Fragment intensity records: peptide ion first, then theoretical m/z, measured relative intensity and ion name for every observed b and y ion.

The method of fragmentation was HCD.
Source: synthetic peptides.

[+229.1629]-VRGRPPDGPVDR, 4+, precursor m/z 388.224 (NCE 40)
(175.12;100) y(1)
(195.11;1) y(3)++
(243.17;13) b(2)++
(243.64;8) y(4)++
(265.84;1) b(5)+++
(271.68;3) b(3)++
(290.15;23) y(2)
(298.19;4) b(6)+++
(329.24;10) b(1)
(336.54;37) b(7)+++
(349.73;4) b(4)++
(355.54;24) b(8)+++
(387.89;11) b(9)+++
(389.21;37) y(3)
(398.26;1) b(5)++
(446.79;7) b(6)++
(486.27;13) y(4)
(504.30;11) b(7)++
(532.81;8) b(8)++
(542.36;6) b(3)
(543.29;42) y(5)
(658.32;4) y(6)
(755.37;3) y(7)
(852.42;3) y(8)

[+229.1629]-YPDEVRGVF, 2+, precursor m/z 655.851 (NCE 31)
(166.09;9) y(1)
(265.15;2) y(2)
(393.23;71) b(1)
(459.74;2) y(8)++
(478.28;5) y(4)
(490.29;2) b(2)
(495.27;23) b(6)++
(523.78;10) b(7)++
(573.31;9) b(8)++
(577.35;50) y(5)
(605.31;57) b(3)
(706.39;65) y(6)
(734.36;56) b(4)
(821.42;6) y(7)
(833.42;16) b(5)
(918.47;100) y(8)

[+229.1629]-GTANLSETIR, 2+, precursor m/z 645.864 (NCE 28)
(175.12;100) y(1)
(287.19;22) b(1)
(288.20;11) y(2)
(388.24;16) b(2)
(389.25;81) y(3)
(459.28;16) b(3)
(502.77;7) y(9)++
(573.32;21) b(4)
(605.33;9) y(5)
(686.40;38) b(5)
(718.41;6) y(6)
(773.44;19) b(6)
(832.45;10) y(7)
(902.48;60) b(7)
(903.49;32) y(8)
(1003.53;32) b(8)
(1004.54;19) y(9)
(1116.61;36) b(9)

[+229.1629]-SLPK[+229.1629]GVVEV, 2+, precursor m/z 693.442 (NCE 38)
(247.13;2) y(2)
(317.20;54) b(1)
(346.20;1) y(3)
(430.29;52) b(2)
(442.80;18) b(4)++
(471.31;31) b(5)++
(478.80;1) y(7)++
(520.85;100) b(6)++
(527.34;2) b(3)
(535.34;1) y(8)++
(570.38;75) b(7)++
(634.90;76) b(8)++
(859.55;3) y(6)
(941.62;2) b(5)
(956.60;40) y(7)
(1040.69;3) b(6)
(1069.68;9) y(8)
(1139.76;1) b(7)

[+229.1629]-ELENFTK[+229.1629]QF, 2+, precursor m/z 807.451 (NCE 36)
(166.09;8) y(1)
(359.21;100) b(1)
(472.30;48) b(2)
(601.34;57) b(3)
(651.40;45) y(3)
(660.88;55) b(7)++
(715.38;60) b(4)
(724.91;54) b(8)++
(752.45;44) y(4)
(862.45;47) b(5)
(899.52;23) y(5)
(963.50;37) b(6)
(1013.56;42) y(6)
(1142.60;36) y(7)
(1255.69;33) y(8)

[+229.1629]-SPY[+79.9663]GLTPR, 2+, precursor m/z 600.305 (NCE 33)
(175.12;20) y(1)
(272.17;90) y(2)
(317.20;100) b(1)
(373.22;12) y(3)
(442.21;10) y(7)++
(486.30;1) y(4)
(543.32;3) y(5)
(657.28;2) b(3)
(714.31;5) b(4)
(827.39;10) b(5)
(883.41;52) y(7)
(928.44;14) b(6)
(1025.49;5) b(7)

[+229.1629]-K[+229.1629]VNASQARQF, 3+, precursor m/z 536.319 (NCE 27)
(166.09;94) y(1)
(294.14;31) y(2)
(294.22;81) b(1)++
(343.75;62) b(2)++
(400.77;100) b(3)++
(436.29;69) b(4)++
(479.81;62) b(5)++
(543.84;88) b(6)++
(579.36;62) b(7)++
(657.41;75) b(8)++
(736.37;37) y(6)
(807.41;56) y(7)
(921.45;37) y(8)
(1020.52;31) y(9)

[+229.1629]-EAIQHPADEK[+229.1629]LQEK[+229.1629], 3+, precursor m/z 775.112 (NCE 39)
(359.21;56) b(1)
(376.28;40) y(1)
(404.73;5) b(5)++
(430.25;84) b(2)
(453.26;1) b(6)++
(505.32;20) y(2)
(543.33;69) b(3)
(546.29;4) b(8)++
(552.36;15) y(5)++
(610.81;1) b(9)++
(616.88;47) y(6)++
(633.38;23) y(3)
(671.39;100) b(4)
(674.40;9) y(7)++
(709.92;4) y(8)++
(746.46;20) y(4)
(758.44;72) y(9)++
(789.44;7) b(10)++
(808.45;41) b(5)
(826.97;11) y(10)++
(845.98;3) b(11)++
(891.00;3) y(11)++
(905.50;3) b(6)
(910.01;3) b(12)++
(974.53;3) b(13)++
(983.06;4) y(13)++
(1091.57;11) b(8)
(1103.72;3) y(5)
(1220.61;1) b(9)
(1232.76;5) y(6)
(1347.79;3) y(7)
(1418.83;1) y(8)
(1515.88;8) y(9)

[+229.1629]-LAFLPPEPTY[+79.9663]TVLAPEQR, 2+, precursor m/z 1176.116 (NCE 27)
(175.12;3) y(1)
(303.18;5) y(2)
(343.25;6) b(1)
(414.29;8) b(2)
(529.27;19) y(4)
(561.36;21) b(3)
(600.31;8) y(5)
(674.44;100) b(4)
(713.39;2) y(6)
(771.50;3) b(5)
(839.40;11) y(14)++
(997.59;7) b(7)
(1354.64;6) y(11)
(1483.68;3) y(12)
(1580.74;5) y(13)
(1677.79;44) y(14)
(1751.92;2) b(13)
(1790.87;3) y(15)
(1822.96;4) b(14)